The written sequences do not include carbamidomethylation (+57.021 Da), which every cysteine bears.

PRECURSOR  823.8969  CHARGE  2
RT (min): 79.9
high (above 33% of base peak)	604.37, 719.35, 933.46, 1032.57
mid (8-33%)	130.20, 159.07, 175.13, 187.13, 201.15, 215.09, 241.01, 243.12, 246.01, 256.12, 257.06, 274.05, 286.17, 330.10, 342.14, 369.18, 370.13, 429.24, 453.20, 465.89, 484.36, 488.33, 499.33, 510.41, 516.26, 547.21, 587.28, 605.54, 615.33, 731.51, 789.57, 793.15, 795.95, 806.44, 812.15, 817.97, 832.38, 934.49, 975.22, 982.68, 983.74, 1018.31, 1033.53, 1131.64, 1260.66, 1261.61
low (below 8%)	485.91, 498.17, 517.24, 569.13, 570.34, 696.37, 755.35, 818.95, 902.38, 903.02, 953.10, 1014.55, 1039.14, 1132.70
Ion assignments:
m/z 175.13: y1
m/z 256.12: b2-H2O
m/z 274.05: b2
m/z 369.18: b3-H2O
m/z 488.33: a4
m/z 498.17: b4-H2O
m/z 516.26: b4
m/z 547.21: y4
m/z 587.28: y5-NH3 or a5
m/z 604.37: y5
m/z 605.54: y5 isotope
m/z 615.33: b5
m/z 696.37: b6-H2O
m/z 719.35: y6
m/z 832.38: y7
m/z 933.46: y8
m/z 934.49: y8 isotope
m/z 1014.55: y9-H2O
m/z 1032.57: y9
m/z 1033.53: y9 isotope
m/z 1131.64: y10
m/z 1132.70: y10 isotope
m/z 1260.66: y11
m/z 1261.61: y11 isotope
Leading candidate: WSIEVVTLDGPCDR
Confidence: 0.99
Elemental formula: C71H111N19O24S | Share of listed intensity explained: 54% | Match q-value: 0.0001 | Neutral mass: 1645.779 Da

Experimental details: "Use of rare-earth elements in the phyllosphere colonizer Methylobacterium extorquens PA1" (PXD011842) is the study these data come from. The biological material was derived from Methylorubrum extorquens PA1. Sample conditions: strain: PA1; material: bacterial cells; setting: in planta (Arabidopsis thaliana phyllosphere). Digest: trypsin. Fragmentation: HCD; instrument: Orbitrap Fusion. Fragment tolerance: 0.5 m/z.